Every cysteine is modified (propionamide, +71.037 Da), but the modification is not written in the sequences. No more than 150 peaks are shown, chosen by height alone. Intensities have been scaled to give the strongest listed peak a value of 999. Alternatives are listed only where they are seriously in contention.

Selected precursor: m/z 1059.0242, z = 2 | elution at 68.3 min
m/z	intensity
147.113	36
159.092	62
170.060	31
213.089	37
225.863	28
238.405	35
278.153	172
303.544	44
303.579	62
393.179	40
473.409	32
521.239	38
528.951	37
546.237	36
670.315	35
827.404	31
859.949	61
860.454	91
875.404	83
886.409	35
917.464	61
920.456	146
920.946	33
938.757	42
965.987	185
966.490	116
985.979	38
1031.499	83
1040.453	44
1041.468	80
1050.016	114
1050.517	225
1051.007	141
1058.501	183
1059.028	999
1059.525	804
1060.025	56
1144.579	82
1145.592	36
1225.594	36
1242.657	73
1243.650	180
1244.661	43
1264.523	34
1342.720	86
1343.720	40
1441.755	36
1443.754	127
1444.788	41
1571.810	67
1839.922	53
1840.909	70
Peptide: WPDFQTVVIRPQEQDMK (0.99)
Modified residues: none; Chemical formula: C95H145N25O28S; Calculated monoisotopic mass: 2116.0412 Da; Mass error: -3.5 ppm; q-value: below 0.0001; Precursor neutral mass: 2116.034 Da
Peak annotations:
m/z 147.113: y1
m/z 159.092: immonium W
m/z 213.089: internal PD
m/z 278.153: y2
m/z 393.179: y3
m/z 521.239: y4
m/z 546.237: b4
m/z 859.949: y14²⁺
m/z 860.454: y14²⁺ iso1
m/z 875.404: y7
m/z 917.464: y15²⁺
m/z 920.456: b15²⁺
m/z 965.987: y16²⁺
m/z 966.490: y16²⁺ iso1
m/z 985.979: b16²⁺
m/z 1031.499: y8
m/z 1050.016: prec-H2O²⁺
m/z 1050.517: prec-NH3²⁺
m/z 1059.028: prec²⁺
m/z 1059.525: prec²⁺ iso1
m/z 1060.025: prec²⁺ iso2
m/z 1144.579: y9
m/z 1242.657: b10
m/z 1243.650: y10
m/z 1244.661: y10 iso1
m/z 1342.720: y11
m/z 1343.720: y11 iso1
m/z 1443.754: y12
m/z 1571.810: y13
m/z 1839.922: b15

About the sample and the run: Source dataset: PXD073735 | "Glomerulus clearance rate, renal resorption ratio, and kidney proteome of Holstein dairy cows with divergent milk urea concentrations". In terms of species, the sample is from Bos taurus. Recorded for this sample: strain: German Holstein; material: kidney cortex and medulla; medium: total mixed ration, 15% crude protein. Enzymatic digestion was performed using trypsin. For these measurements the instrument was Q Exactive HF.